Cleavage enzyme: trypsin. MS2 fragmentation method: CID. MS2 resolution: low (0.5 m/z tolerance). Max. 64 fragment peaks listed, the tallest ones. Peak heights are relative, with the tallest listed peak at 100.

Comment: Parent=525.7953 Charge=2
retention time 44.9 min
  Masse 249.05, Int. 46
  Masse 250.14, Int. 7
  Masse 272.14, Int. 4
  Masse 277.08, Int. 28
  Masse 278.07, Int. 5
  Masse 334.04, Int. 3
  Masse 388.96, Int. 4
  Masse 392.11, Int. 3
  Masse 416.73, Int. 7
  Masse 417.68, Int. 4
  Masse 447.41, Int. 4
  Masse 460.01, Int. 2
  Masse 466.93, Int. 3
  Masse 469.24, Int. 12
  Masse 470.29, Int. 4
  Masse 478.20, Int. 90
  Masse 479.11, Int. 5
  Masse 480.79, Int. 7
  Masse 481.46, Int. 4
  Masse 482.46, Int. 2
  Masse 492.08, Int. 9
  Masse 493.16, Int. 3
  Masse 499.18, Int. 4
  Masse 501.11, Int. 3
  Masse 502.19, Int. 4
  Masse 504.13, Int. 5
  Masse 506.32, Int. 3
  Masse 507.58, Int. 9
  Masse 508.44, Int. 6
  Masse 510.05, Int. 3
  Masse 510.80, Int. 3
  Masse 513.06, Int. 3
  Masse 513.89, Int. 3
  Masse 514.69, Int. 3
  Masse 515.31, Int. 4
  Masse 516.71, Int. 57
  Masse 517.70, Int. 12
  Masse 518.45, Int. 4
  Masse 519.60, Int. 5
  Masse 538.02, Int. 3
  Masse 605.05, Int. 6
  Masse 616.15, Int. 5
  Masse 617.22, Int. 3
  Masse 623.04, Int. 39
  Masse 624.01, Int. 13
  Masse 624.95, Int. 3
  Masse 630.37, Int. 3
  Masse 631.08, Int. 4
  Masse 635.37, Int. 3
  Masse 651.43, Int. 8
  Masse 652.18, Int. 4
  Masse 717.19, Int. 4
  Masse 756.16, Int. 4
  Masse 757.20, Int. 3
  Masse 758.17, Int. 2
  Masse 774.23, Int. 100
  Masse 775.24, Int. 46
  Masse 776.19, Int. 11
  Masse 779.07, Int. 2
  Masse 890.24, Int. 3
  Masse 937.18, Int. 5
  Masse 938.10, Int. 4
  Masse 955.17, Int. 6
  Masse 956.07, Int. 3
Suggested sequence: LYGTNLLEK (99%)
Precursor mass error: +0.3 ppm
Cleavages seen: 6 of 8
Precursor neutral mass: 1049.576 Da
Residues whose order the peaks leave open: L7-K9
Peak annotations: 774.23: y7 | 516.71: p-H2O 2+ | 249.05: a2 | 277.08: b2 | 469.24: y8 2+ | 616.15: y5 | 502.19: y4 | 388.96: y3 | 717.19: y6 | 334.04: b3